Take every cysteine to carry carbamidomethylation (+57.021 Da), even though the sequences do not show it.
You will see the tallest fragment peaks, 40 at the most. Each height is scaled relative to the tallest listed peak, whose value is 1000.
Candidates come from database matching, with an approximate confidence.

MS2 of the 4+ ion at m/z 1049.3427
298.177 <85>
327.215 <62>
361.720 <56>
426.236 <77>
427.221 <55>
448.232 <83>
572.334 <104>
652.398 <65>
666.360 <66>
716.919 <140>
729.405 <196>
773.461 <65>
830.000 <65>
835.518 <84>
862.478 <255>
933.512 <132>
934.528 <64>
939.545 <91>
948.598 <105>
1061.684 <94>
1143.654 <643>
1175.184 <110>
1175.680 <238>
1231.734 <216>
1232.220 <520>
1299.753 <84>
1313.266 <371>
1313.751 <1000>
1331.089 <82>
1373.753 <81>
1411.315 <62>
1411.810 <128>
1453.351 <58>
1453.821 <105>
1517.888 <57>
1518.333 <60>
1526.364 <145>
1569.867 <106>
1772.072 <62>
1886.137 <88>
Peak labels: 666.360 -> y6 | 862.478 -> y8 | 933.512 -> y9 | 1143.654 -> y11 | 572.334 -> y11++ | 1373.753 -> y13 | 1569.867 -> y15 | 327.215 -> b3 | 361.720 -> b7++ | 835.518 -> b8 | 948.598 -> b9 | 1061.684 -> b10 | 652.398 -> b12++ | 716.919 -> b13++ | 773.461 -> b14++ | 830.000 -> b15++ | 1772.072 -> b16 | 1886.137 -> b17 | 1175.184 -> b21++ | 1231.734 -> b22++ | 1313.266 -> b23++ | 1411.315 -> b25++ | 1526.364 -> b27++ | 298.177 -> int PVT | 426.236 -> int LNPT | 427.221 -> int PVTQ[Deamidated] | 448.232 -> int PVHN | 1175.680 -> b21++ M+1 | 1411.810 -> b25++ M+1
Interpretation: RAVPVQALLLNQELLLNPTHQIYPVTQ[Deamidated]PLAPVHNPISV (more likely than not, 75%) or RAVPVQALLLNQELLLNPTHQ[Deamidated]IYPVTQPLAPVHNPISV (less likely, 10%) or RAVPVQALLLNQELLLN[Deamidated]PTHQIYPVTQPLAPVHNPISV (less likely, 10%)
These differ only in where the modification sits.
Protein: Beta-casein (CSN2, P05814)
Location: 189-226
Organism: Homo sapiens
Measured neutral mass: 4193.342 Da

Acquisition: The sample is from Homo sapiens. Experimental condition: material: breast milk. The technique used to fragment the peptides was HCD.